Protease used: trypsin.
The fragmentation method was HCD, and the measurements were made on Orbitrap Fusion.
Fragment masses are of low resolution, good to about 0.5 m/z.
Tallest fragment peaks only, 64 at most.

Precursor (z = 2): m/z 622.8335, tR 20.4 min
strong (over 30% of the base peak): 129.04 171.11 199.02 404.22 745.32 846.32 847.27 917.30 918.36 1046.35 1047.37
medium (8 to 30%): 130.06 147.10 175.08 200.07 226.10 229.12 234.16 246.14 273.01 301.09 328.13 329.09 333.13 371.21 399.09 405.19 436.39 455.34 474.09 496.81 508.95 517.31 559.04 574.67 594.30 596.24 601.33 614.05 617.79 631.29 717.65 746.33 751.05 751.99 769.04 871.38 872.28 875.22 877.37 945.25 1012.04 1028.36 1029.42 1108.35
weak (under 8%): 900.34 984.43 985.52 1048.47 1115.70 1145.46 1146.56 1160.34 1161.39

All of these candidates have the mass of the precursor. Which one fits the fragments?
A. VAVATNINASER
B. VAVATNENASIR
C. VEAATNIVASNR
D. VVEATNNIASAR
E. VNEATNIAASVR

VVEATNNIASAR, option D. Matched b and y ions: 3 for A, 3 for B, 6 for C, 15 for D and 2 for E.

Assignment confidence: very high
Peak labels: 175.08 is y(1); 246.14 is y(2); 333.13 is y(3); 404.22 is y(4); 517.31 is y(5); 631.29 is y(6); 745.32 is y(7); 846.32 is y(8); 917.30 is y(9); 1046.35 is y(10); 1145.46 is y(11); 199.02 is b(2); 328.13 is b(3); 399.09 is b(4); 900.34 is y(9)-NH3; 1028.36 is y(10)-H2O; 1029.42 is y(10)-NH3; 596.24 is b(6)-H2O; 171.11 is a(2); 371.21 is a(4); 405.19 is y(4)+i; 746.33 is y(7)+i; 847.27 is y(8)+i; 918.36 is y(9)+i; 1047.37 is y(10)+i